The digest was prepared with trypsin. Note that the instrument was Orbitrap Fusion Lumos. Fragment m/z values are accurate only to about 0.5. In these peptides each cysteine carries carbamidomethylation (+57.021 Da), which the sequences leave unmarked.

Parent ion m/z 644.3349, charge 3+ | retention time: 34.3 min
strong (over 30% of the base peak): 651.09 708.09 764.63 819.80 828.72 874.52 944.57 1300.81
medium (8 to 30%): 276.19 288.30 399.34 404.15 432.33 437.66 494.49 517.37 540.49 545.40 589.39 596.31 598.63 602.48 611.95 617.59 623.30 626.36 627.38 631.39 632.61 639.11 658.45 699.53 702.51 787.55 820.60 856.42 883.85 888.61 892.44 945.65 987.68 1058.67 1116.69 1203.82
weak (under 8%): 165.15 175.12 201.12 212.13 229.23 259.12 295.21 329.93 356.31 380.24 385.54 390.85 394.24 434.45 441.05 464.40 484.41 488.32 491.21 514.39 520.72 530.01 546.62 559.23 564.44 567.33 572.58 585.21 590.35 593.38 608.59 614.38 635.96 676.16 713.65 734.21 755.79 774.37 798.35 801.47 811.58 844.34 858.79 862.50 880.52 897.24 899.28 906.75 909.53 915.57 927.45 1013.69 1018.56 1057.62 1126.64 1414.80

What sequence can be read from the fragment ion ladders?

Taking the precursor at m/z 644.3349 with its charge of 3+, we get a neutral mass of 1929.983 Da.

From a start of water plus a proton (19.018), the y ions read from the C-terminal end:
y1 175.12: +156.10 = R
y3 432.33: +257.21 = a gap that could be A + W, or C(+57.02) + P, or E + K/Q, or R + T
y4 545.40: +113.07 = L/I
y5 658.45: +113.05 = L/I
y6 787.55: +129.10 = E
y7 874.52: +86.97 = S
y8 987.68: +113.16 = L/I
y9 1116.69: +129.01 = E
y10 1203.82: +87.13 = S
y11 1300.81: +96.99 = P
y12 1414.80: +113.99 = N
Step from the last y ion to MH+: 516.19 = a gap, not read here

b ions read from the N-terminal end; the starting point is a proton (1.007):
b2 276.19: +275.18 = a gap that could be C(+57.02) + D, or F + K/Q, or K/Q + M(+15.99)
b3 404.15: +127.96 = K/Q
b4 517.37: +113.22 = L/I
b5 631.39: +114.02 = N
b? 944.57: +313.18 = a gap, not read here
b? 1057.62: +113.05 = L/I

That gives [gap 275.18](K/Q)LNPSELSELL[gap 257.21]R; these steps do not settle the rest. L stands for leucine or isoleucine, which have the same mass.

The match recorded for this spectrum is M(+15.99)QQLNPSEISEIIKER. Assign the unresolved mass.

M(+15.99)Q accounts for the 275.18 gap (calc. 275.094).
KE accounts for the 257.21 gap (calc. 257.138).
Whole peptide: calculated 1929.983 Da, measured 1929.983.

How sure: 99%
Matched peaks:
mz,ion
175.12,y1
276.19,b2
404.15,b3
432.33,y3
494.49,y8(2+)
517.37,b4
545.40,y4
602.48,y10(2+)
614.38,b5-17
631.39,b5
651.09,y11(2+)
658.45,y5
708.09,y12(2+)
764.63,y13(2+)
787.55,y6
828.72,y14(2+)
874.52,y7
892.44,y15(2+)
927.45,b8-17
944.57,b8
945.65,b8 M+1
987.68,y8
1057.62,b9
1116.69,y9
1126.64,b10-18
1203.82,y10
1300.81,y11
1414.80,y12